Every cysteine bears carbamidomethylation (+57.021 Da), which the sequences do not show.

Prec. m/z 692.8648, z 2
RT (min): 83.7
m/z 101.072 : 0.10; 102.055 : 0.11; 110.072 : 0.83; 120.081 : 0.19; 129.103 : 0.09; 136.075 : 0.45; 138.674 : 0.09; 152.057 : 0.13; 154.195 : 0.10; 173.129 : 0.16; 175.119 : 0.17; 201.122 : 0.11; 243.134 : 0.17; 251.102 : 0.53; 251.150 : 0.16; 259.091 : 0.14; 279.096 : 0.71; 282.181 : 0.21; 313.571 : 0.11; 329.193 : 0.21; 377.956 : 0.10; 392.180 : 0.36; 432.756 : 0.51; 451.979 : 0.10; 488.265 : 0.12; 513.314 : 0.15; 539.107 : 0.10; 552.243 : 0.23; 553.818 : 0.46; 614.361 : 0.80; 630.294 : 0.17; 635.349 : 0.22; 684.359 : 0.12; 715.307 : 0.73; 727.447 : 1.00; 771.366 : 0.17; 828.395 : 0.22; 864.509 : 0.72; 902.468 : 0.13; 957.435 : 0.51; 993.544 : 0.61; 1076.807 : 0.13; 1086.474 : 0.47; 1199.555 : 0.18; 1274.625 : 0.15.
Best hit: DYLEHITAIGPR (99%)
Mods: none; Elemental formula: C62H97N17O19; Monoisotopic mass: 1383.7147 Da; Precursor mass error: +0.3 ppm; Explained intensity: 65%; Cleavages seen: 9 of 11; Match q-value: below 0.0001; Source protein: Endoplasmic reticulum metallopeptidase 1 (Ermp1, Q3UVK0); Protein's organism: Mus musculus; Residues whose order the peaks leave open: A8-I9, G10-P11
Fragment matches: 102.055 = immonium E; 110.072 = immonium H; 136.075 = immonium Y; 175.119 = y1; 243.134 = internal LE; 251.102 = a2; 251.150 = internal HI; 279.096 = b2; 329.193 = y3; 392.180 = b3; 432.756 = y8 2+; 488.265 = y9-H2O 2+; 513.314 = y5; 553.818 = y10 2+; 614.361 = y6; 635.349 = y11 2+; 684.359 = p-NH3 2+; 727.447 = y7; 771.366 = b6; 864.509 = y8; 993.544 = y9
Probable second peptide in the scan: VSLEEIYSGCTK (2+), giving 552.243 = y5; 715.307 = y6; 828.395 = y7; 957.435 = y8; 1086.474 = y9; 1199.555 = y10

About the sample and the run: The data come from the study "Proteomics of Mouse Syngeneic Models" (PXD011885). Organism of origin: Mus musculus. Experimental condition: strain: EMT6; tumor type: breast cancer; extract: membrane-enriched fraction. Proteins were digested with trypsin. Recorded with HCD fragmentation (instrument: Q Exactive).